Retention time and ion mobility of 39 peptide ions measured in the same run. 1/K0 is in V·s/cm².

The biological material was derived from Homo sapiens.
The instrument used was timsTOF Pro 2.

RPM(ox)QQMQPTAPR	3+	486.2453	30.4	0.852
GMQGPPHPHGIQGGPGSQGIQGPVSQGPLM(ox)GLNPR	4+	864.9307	61.9	0.973
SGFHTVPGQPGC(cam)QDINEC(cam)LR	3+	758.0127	54.8	0.933
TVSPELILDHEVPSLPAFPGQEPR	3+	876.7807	90.9	0.975
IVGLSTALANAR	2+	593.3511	62.2	0.952
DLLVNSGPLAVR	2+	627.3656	72.6	0.952
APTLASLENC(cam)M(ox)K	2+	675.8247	52.1	0.997
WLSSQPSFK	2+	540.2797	53.8	0.897
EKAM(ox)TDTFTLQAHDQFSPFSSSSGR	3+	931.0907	63.9	1.018
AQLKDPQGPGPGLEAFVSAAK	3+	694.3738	68.7	0.911
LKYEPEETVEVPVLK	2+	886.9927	66.7	1.149
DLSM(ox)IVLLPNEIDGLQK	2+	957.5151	96.8	1.172
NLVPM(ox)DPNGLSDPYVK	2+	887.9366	67.2	1.117
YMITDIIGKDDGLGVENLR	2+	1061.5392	85.3	1.253
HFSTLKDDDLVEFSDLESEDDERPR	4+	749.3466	68.9	1.022
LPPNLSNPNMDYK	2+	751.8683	56.6	1.031
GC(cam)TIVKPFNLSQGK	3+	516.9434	53.9	0.813
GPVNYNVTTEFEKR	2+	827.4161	54.4	1.098
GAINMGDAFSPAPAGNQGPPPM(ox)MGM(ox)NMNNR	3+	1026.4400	69.7	1.041
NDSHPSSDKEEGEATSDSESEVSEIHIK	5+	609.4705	44.0	0.984
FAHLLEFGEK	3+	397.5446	60.2	0.763
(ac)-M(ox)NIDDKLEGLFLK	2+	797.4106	89.2	1.117
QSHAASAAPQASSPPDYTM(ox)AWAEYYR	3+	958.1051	66.9	1.044
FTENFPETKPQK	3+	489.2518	39.7	0.811
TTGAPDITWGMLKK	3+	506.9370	64.3	0.872
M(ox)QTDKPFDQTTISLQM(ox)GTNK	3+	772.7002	54.9	1.035
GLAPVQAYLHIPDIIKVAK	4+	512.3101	87.5	0.831
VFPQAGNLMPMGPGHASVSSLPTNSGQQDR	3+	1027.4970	73.0	1.069
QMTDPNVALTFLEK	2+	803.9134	82.3	1.080
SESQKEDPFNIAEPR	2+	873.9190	53.6	1.092
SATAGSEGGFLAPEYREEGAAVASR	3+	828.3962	59.3	0.987
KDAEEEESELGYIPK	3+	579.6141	53.6	0.897
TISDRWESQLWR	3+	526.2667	64.8	0.793
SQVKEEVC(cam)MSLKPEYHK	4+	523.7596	40.4	0.819
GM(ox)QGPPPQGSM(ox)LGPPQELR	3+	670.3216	53.9	0.886
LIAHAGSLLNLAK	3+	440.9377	61.0	0.826
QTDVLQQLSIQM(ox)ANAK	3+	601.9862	66.3	0.926
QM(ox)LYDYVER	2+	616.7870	53.0	0.977
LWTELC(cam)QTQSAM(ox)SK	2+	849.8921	55.8	1.105